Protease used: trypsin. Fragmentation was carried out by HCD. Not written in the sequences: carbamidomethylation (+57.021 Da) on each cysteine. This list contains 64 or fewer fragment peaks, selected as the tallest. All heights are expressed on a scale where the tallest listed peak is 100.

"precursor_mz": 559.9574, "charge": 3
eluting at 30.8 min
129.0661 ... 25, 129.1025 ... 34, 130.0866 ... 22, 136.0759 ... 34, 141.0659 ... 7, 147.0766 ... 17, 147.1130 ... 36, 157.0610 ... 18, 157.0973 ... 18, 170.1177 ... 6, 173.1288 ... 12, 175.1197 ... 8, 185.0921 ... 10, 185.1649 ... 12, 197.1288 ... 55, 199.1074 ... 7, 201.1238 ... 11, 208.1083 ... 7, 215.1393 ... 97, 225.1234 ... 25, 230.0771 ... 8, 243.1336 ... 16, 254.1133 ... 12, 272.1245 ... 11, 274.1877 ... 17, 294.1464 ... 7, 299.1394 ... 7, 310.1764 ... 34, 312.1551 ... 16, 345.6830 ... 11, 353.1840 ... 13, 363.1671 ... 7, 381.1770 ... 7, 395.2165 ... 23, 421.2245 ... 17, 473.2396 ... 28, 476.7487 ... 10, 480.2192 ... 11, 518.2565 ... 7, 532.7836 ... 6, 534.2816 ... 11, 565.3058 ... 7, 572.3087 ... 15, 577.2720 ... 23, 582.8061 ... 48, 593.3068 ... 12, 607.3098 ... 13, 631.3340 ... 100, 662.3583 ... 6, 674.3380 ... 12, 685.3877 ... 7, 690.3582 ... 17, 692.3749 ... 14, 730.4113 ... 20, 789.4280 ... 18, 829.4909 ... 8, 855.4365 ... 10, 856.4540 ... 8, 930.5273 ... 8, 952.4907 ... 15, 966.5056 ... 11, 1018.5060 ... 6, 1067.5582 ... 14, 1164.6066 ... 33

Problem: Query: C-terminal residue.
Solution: That is lysine (K).

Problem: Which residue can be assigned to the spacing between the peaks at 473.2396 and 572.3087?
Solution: The spacing of 99.0691 matches valine (V), whose residue mass is 99.0684.

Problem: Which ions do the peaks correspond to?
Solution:
- 147.1130: y1
- 310.1764: y2
- 473.2396: y3
- 572.3087: y4
- 685.3877: y5
- 966.5056: y8
- 1067.5582: y9
- 534.2816: y9(2+)
- 1164.6066: y10
- 582.8061: y10(2+)
- 631.3340: y11(2+)
- 243.1336: b2
- 129.1025: y1-H2O
- 130.0866: y1-NH3
- 147.0766: y2-NH3(2+)
- 225.1234: b2-H2O
- 312.1551: b3-H2O
- 215.1393: a2
- 157.0973: int(SP-CO)
- 173.1288: int(LS-CO)
- 185.0921: int(SP)
- 199.1074: int(PT)
- 201.1238: int(LS)
- 254.1133: int(SSP-H2O)
- 272.1245: int(SSP)
- 353.1840: int(PPTG)
- 480.2192: int(PTGSH)
- 577.2720: int(PPTGSH)
- 593.3068: int(PTGSHI)
- 136.0759: Y immonium

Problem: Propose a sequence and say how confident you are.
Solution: ELSSPPTGSHIVYYK
Confidence: high

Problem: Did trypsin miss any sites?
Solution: There are none.

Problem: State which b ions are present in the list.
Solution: b2.

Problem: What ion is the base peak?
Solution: m/z 631.3340 is identified as y11(2+), representing the last 11 residues (PPTGSHIVYYK), charge 2+.